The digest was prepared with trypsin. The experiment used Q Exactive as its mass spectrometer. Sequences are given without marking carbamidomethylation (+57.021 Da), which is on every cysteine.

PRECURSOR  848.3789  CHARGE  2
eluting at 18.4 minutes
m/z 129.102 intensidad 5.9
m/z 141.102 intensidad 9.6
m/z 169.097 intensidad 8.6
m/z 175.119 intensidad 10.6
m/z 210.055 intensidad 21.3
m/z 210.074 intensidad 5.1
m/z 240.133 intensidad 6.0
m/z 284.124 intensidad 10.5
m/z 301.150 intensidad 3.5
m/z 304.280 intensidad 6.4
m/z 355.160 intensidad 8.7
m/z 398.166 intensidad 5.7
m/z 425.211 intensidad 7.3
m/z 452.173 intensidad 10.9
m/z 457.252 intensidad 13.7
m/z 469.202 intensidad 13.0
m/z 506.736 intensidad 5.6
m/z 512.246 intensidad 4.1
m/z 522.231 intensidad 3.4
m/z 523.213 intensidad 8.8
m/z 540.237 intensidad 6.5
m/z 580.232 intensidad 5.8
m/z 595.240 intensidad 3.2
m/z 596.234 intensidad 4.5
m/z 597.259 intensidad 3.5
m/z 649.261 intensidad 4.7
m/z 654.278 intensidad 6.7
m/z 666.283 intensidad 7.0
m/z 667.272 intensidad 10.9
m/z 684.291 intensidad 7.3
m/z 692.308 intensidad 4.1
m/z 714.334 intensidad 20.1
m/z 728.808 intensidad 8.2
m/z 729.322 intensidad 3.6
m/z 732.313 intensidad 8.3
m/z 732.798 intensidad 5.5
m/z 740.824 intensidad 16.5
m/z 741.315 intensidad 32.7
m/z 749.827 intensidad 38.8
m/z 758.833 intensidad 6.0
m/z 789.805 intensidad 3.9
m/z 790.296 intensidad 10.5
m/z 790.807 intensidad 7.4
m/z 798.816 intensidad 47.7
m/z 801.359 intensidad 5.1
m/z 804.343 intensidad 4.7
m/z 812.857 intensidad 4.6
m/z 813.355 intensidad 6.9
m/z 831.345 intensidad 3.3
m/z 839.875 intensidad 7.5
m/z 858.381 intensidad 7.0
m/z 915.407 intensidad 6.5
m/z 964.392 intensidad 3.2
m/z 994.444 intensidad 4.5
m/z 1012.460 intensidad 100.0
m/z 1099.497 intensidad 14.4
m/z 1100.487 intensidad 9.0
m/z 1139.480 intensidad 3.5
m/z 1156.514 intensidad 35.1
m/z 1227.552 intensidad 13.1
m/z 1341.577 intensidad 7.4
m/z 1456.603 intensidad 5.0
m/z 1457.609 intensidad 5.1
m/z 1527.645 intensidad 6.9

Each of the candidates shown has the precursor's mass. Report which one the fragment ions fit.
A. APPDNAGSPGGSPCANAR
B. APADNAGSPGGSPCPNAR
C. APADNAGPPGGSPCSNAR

Candidate B.

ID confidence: firm, 99%
Fragment assignments: 141.10 is a2 | 169.10 is b2 | 175.12 is y1 | 240.13 is b3 | 284.12 is internal-PAD | 355.16 is b4 | 398.17 is internal-PADN | 452.17 is b5-NH3 | 457.25 is y4 | 469.20 is b5 | 506.74 is y10++ | 512.25 is a6 | 522.23 is b6-H2O | 523.21 is b6-NH3 | 540.24 is b6 | 580.23 is b7-NH3 | 597.26 is b7 | 666.28 is b8-H2O | 667.27 is b8-NH3 | 684.29 is b8 | 714.33 is y6 | 728.81 is y15++ | 801.36 is y7 | 804.34 is y17-NH3++ | 812.86 is y17++ | 813.36 is y17++ isotope | 839.88 is prec-NH3++ | 858.38 is y8 | 915.41 is y9 | 994.44 is y10-H2O | 1012.46 is y10 | 1099.50 is y11 | 1139.48 is y12-NH3 | 1156.51 is y12 | 1227.55 is y13 | 1341.58 is y14 | 1456.60 is y15 | 1457.61 is y15 isotope | 1527.65 is y16